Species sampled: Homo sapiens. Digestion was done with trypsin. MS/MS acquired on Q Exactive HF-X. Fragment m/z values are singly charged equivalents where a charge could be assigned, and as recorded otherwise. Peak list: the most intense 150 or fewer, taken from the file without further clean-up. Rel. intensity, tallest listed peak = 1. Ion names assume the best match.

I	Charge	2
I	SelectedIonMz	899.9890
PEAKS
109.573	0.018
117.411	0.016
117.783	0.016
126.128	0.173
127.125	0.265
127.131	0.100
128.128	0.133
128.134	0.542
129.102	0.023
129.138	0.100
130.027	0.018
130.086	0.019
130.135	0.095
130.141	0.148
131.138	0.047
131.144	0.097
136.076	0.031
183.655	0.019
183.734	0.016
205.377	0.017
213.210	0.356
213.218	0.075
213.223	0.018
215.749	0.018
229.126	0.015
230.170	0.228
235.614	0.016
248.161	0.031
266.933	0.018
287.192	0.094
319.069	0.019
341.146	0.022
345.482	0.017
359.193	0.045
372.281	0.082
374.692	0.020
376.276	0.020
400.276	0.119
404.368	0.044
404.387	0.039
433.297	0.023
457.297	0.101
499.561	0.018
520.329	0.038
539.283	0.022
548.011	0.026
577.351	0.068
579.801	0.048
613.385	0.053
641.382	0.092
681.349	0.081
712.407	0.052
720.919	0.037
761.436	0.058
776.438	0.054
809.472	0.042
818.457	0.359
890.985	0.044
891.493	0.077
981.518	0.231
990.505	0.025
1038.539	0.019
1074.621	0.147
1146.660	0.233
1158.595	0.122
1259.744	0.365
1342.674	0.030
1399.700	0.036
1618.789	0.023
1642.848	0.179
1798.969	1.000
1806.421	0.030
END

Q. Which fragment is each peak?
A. 376.276: y1 +K(tmt); 433.297: y2 +G; 520.329: y3 +S; 577.351: y4 +G; 761.436: y6 +PS; 818.457: y7 +G; 990.505: y9 +GD; 1158.595: y11 +PA; 579.801: y11++; 1342.674: y13 +PS; 1399.700: y14 +G; 287.192: b1 +(tmt)-G; 400.276: b2 +L; 457.297: b3 +G; 641.382: b5 +PS; 809.472: b7 +PA; 981.518: b9 +GD; 1038.539: b10 +G; 372.281: a2; 613.385: a5; 890.985: parent-H2O++; 1798.969: parent; 341.146: internal-PAGD; 230.170: tag ion; 126.128: reporter; 127.125: reporter; 127.131: reporter; 128.128: reporter; 128.134: reporter; 129.138: reporter; 130.135: reporter; 130.141: reporter; 131.138: reporter; 131.144: reporter; 891.493: parent-H2O++ isotope

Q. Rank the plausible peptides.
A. (tmt)-GLGPSPAGDGPSGSGK(tmt) (almost certain)

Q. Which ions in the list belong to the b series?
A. b1, b2, b3, b5, b7, b9 and b10.

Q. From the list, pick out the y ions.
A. y1, y2, y3, y4, y6, y7, y9, y11, y13 and y14.

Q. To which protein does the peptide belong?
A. Bcl2-associated agonist of cell death (BAD, Q92934), residues 21 to 36.

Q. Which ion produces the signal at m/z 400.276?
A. mz=400.276; ion=b2; description=the first 2 residues (GL), charge 1+